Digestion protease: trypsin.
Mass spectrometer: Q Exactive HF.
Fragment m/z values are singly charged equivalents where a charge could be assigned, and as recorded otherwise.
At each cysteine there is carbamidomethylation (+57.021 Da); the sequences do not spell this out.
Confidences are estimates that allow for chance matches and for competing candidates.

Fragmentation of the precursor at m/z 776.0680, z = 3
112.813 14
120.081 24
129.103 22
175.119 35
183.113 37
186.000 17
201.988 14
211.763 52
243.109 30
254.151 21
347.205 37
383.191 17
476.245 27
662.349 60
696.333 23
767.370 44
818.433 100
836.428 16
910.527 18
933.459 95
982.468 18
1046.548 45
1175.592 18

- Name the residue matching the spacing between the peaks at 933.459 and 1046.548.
  Here the gap is 113.089, a match for leucine or isoleucine (L/I) with its residue mass of 113.084.

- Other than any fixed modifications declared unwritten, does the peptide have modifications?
  No.

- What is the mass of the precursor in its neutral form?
  2325.182 Da, obtained as 3 × (m/z − 1.00728).

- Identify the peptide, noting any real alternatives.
  QNPADVAALSALEIDGVSVEATR (very high)

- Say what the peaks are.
  y1 = 175.119 | y3 = 347.205 | y4 = 476.245 | y6 = 662.349 | y8 = 818.433 | y9 = 933.459 | y10 = 1046.548 | y11 = 1175.592 | b2 = 243.109 | b7 = 696.333 | b8 = 767.370 | internal-PADV = 383.191